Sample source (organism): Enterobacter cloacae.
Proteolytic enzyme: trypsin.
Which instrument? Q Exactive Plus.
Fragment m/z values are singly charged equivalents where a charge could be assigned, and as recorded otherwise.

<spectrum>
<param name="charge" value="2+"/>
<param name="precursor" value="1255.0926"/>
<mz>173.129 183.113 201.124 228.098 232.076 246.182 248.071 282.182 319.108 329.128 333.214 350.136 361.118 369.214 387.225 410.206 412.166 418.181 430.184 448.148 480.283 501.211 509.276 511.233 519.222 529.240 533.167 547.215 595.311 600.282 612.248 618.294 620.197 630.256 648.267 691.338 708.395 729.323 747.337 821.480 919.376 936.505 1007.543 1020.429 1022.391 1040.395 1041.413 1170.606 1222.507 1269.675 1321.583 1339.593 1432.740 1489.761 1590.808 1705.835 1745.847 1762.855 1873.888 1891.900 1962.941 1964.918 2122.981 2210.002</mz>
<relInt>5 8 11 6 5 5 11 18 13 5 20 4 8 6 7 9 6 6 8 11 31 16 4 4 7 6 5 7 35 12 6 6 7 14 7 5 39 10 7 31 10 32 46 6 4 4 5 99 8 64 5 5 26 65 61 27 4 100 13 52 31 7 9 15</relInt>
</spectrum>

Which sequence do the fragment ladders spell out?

In neutral form, the 2+ precursor at m/z 1255.0926 has a mass of 2508.171 Da.

The y series is read from the C-terminus and starts from water plus a proton (19.018):
y2 246.182: +227.164 = a gap consistent with K + V
y3 333.214: +87.032 = S
y4 480.283: +147.069 = F
y5 595.311: +115.028 = D
y6 708.395: +113.084 = L/I
y7 821.480: +113.085 = L/I
y8 936.505: +115.025 = D
y9 1007.543: +71.038 = A
y10 1170.606: +163.063 = Y
y11 1269.675: +99.069 = V
y12 1432.740: +163.065 = Y
y13 1489.761: +57.021 = G
y14 1590.808: +101.047 = T
y15 1705.835: +115.027 = D
y16 1762.855: +57.020 = G
y17 1891.900: +129.045 = E
y18 1962.941: +71.041 = A
y19 2122.981: +160.040 = C(+57.02)
y20 2210.002: +87.021 = S
From the final y ion to the full peptide (MH+): 299.18 = a gap consistent with L/I + W

We read the b series from the N-terminus, starting from a proton (1.007):
b2 201.124: +200.117 = a gap consistent with L/I + S, or T + V
b4 387.225: +186.101 = a gap consistent with S + V
b6 618.294: +231.069 = a gap consistent with A + C(+57.02)
b7 747.337: +129.043 = E
b9 919.376: +172.039 = a gap consistent with D + G
b10 1020.429: +101.053 = T
b ion 1339.593: +319.164 = a gap consistent with R + Y

Between the cleavages of b 201.124 and y 2210.002, by the precursor mass: 99.06 = V

That gives [gap 200.117]VSC[Carbamidomethyl]AEGDTGYVYADLLDFS[gap 227.164]; these steps do not settle the rest. I and L are not distinguished.

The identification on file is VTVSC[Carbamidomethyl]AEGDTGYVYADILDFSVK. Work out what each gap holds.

- VT: calculated 200.116, observed 200.117
- VK: calculated 227.163, observed 227.164
Total: 2508.173 Da calculated, 2508.171 Da from the precursor.

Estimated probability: 99%
Peak assignments: 246.18 -> y2, 333.21 -> y3, 480.28 -> y4, 595.31 -> y5, 708.40 -> y6, 821.48 -> y7, 936.51 -> y8, 1007.54 -> y9, 1170.61 -> y10, 1269.68 -> y11, 1432.74 -> y12, 1489.76 -> y13, 1590.81 -> y14, 1705.84 -> y15, 1762.86 -> y16, 1891.90 -> y17, 1962.94 -> y18, 2122.98 -> y19, 2210.00 -> y20, 201.12 -> b2, 387.23 -> b4, 618.29 -> b6, 747.34 -> b7, 919.38 -> b9, 1020.43 -> b10, 1339.59 -> b13, 1873.89 -> y17-H2O, 183.11 -> b2-H2O, 282.18 -> b3-H2O, 369.21 -> b4-H2O, 529.24 -> b5-H2O, 600.28 -> b6-H2O, 729.32 -> b7-H2O, 1222.51 -> b12-H2O, 1321.58 -> b13-H2O, 173.13 -> a2, 232.08 -> C[Carbamidomethyl]A internal, 248.07 -> SC[Carbamidomethyl] internal, 319.11 -> SC[Carbamidomethyl]A internal, 350.14 -> YAD internal, 361.12 -> C[Carbamidomethyl]AE internal, 448.15 -> SC[Carbamidomethyl]AE internal